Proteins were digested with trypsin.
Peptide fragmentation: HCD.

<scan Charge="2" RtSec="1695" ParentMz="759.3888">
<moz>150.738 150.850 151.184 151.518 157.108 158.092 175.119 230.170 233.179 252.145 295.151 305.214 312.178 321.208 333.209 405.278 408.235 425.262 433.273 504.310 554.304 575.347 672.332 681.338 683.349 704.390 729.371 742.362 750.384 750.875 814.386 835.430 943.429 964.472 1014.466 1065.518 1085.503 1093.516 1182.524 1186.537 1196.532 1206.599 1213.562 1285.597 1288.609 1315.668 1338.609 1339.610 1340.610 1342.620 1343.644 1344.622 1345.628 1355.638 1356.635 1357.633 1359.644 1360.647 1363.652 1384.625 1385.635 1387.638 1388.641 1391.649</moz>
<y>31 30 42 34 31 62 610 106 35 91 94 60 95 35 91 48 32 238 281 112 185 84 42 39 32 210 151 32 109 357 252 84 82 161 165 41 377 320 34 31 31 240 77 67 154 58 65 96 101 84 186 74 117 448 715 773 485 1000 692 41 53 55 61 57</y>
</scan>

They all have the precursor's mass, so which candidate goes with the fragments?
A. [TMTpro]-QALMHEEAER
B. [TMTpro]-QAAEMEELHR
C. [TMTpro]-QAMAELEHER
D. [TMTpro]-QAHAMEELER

B = [TMTpro]-QAAEMEELHR.

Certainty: 0.99
Identified fragments: 157.108 [y1-H2O]; 158.092 [y1-NH3]; 175.119 [y1]; 295.151 [y2-NH3]; 305.214 [tag ion]; 312.178 [y2]; 405.278 [a1]; 408.235 [y3-NH3]; 425.262 [y3]; 433.273 [b1]; 504.310 [b2]; 554.304 [y4]; 575.347 [b3]; 672.332 [b9²⁺]; 683.349 [y5]; 704.390 [b4]; 750.384 [precursor-H2O²⁺]; 750.875 [precursor-NH3²⁺]; 814.386 [y6]; 835.430 [b5]; 943.429 [y7]; 964.472 [b6]; 1014.466 [y8]; 1065.518 [a7]; 1085.503 [y9]; 1093.516 [b7]; 1206.599 [b8]